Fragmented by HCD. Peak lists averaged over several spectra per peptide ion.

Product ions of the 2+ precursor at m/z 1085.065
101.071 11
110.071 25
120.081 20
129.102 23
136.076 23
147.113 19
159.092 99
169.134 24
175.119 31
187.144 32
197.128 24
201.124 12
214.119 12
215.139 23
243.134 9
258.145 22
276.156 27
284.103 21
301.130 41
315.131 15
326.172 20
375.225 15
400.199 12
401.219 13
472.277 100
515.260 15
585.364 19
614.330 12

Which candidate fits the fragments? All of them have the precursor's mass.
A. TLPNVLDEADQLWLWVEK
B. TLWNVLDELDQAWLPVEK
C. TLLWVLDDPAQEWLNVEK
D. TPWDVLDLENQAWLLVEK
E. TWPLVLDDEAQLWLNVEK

(B)

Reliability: 99%
Fragment annotation:
101.071,immonium Q
129.102,y1-H2O
147.113,y1
159.092,immonium W
187.144,a2
197.128,b2-H2O
214.119,NV internal
215.139,b2
243.134,EL internal
258.145,y2-H2O
276.156,y2
301.130,WN internal
315.131,DQA internal
326.172,PVE internal
375.225,y3
400.199,WNV internal
401.219,b3
472.277,y4
515.260,b4
585.364,y5
614.330,b5